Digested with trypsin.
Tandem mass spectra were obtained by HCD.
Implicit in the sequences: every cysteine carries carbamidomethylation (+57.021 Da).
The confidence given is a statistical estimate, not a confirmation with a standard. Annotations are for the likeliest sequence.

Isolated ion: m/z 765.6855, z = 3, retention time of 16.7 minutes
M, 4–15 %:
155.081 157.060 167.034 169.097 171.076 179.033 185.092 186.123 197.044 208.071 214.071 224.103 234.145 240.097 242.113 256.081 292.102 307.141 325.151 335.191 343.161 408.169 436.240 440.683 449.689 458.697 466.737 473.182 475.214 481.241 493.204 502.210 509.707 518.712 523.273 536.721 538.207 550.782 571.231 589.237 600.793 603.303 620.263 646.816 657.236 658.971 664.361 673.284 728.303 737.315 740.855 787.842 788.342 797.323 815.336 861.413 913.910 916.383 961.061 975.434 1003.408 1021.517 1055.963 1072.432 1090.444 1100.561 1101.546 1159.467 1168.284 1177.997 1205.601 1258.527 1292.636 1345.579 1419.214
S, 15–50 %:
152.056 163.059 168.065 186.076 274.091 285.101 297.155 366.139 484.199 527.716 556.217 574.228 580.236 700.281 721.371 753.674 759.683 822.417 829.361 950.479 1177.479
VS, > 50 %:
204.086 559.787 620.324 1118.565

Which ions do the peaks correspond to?
234.145 = y2, 335.191 = y3, 436.240 = y4, 523.273 = y5, 620.324 = y6, 721.371 = y7, 822.417 = y8, 950.479 = y9, 1021.517 = y10, 1118.565 = y11, 559.787 = y11++, 1205.601 = y12, 603.303 = y12++, 1292.636 = y13, 646.816 = y13++, 740.855 = y15++, 861.413 = y18++, 285.101 = b2, 473.182 = b4, 574.228 = b5, 728.303 = b7, 815.336 = b8, 408.169 = b8++, 916.383 = b9, 458.697 = b9++, 1003.408 = b10, 502.210 = b10++, 1090.444 = b11, 1177.479 = b12, 589.237 = b12++, 1345.579 = b14, 673.284 = b14++, 737.315 = b15++, 787.842 = b16++, 466.737 = y9-H2O++, 1100.561 = y11-H2O, 1101.546 = y11-NH3, 550.782 = y11-H2O++, 556.217 = b5-H2O, 797.323 = b8-H2O, 449.689 = b9-H2O++, 493.204 = b10-H2O++, 1072.432 = b11-H2O, 536.721 = b11-H2O++, 1159.467 = b12-H2O, 580.236 = b12-H2O++, 829.361 = b17-H2O++, 759.683 = precursor-H2O+++, 155.081 = int PG, 169.097 = int PA, 185.092 = int SP, 224.103 = int PGS-H2O, 242.113 = int PGS, 297.155 = int PAQ, 343.161 = int STPG, 788.342 = b16++ iso1

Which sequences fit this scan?
* HM(ox)TSTPGSTSSSPAQTTPSTTSK: 95%

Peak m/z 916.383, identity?
Ion b9 is the peak at m/z 916.383: the first 9 residues (HMTSTPGST), charge 1+.

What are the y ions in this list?
y2, y3, y4, y5, y6, y7, y8, y9, y10, y11, y12, y13, y15 and y18.

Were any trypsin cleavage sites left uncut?
No missed sites.

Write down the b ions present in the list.
b2, b4, b5, b7, b8, b9, b10, b11, b12, b14, b15 and b16.